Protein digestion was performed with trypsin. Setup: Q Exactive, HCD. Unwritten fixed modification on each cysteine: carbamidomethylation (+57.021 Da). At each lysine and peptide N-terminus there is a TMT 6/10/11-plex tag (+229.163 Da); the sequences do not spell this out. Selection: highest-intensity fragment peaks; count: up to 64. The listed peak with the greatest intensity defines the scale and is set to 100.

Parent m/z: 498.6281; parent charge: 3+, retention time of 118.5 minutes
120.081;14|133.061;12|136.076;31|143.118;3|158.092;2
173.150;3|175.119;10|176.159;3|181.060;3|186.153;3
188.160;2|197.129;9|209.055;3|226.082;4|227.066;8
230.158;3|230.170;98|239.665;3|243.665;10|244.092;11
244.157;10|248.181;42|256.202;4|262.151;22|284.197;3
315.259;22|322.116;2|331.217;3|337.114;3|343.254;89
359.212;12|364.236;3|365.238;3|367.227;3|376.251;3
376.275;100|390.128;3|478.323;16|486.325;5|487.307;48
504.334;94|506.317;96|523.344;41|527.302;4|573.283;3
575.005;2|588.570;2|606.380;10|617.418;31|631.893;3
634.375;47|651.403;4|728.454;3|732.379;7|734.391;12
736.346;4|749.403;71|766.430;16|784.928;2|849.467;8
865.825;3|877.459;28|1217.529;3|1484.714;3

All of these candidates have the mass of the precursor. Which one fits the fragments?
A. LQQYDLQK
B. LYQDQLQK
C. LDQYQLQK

LYQDQLQK, labeled B. Matched ions (b and y): 5 for A, 8 for B and 6 for C.

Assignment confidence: firm, 99%
Peak annotations:
376.275 y1 +K
504.334 y2 +Q
617.418 y3 +L
343.254 b1 +L
506.317 b2 +Y
634.375 b3 +Q
749.403 b4 +D
877.459 b5 +Q
486.325 y2-H2O
487.307 y2-NH3
244.157 y2-NH3(2+)
728.454 y4-NH3
732.379 b4-NH3
315.259 a1
478.323 a2
606.380 a3
849.467 a5
244.092 internal QD
136.076 imm Y
230.170 whole tag